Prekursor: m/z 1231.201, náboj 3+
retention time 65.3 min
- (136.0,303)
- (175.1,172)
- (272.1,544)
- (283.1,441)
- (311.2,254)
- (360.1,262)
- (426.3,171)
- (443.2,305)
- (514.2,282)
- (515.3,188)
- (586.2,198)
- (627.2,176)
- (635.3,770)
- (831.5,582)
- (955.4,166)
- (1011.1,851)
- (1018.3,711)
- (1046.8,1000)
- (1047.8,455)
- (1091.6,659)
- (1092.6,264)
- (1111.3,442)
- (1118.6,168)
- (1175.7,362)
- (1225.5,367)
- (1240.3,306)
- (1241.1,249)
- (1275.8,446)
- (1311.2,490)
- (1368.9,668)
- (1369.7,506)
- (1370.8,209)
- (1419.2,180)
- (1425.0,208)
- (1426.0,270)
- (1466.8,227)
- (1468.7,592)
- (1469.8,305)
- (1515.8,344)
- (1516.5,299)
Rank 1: YFDNSQSLDAAEEEPSERGTEEDPVFSVENSGR picked at isotope +1 [outside chance]
Ions assigned:
175.1: y1
1091.6: y10
1046.8: y19++
1111.3: y20++
1175.7: y21++
1240.3: y22++
1275.8: y23++
1311.2: y24++
1368.9: y25++
1425.0: y26++
1468.7: y27++
311.2: b2
426.3: b3
627.2: b5
955.4: b8
1515.8: b27++
283.1: a2
136.0: imm. Y
1092.6: y10 iso1

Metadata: Source species: Homo sapiens. The study asks whether the two splice isoforms of CDC42, the ubiquitous (CDC42u) and the brain isoform (CDC42b), bind different partners. GFP-tagged constitutively active forms of each isoform, and a GFP-only control, were expressed in HEK cells and pulled down with GFP-Trap beads. Co-precipitated proteins were identified by LC-MS/MS with 4 replicates per condition. Recorded for this sample: strain: HEK; material: cell lysate; extract: GFP-Trap immunoprecipitation, on-bead trypsin/LysC digest; time: 2 days after transfection. Digestion of the proteins employed trypsin. Instrument: Orbitrap Fusion (fragmentation by HCD). Fragment m/z values are accurate only to about 0.5.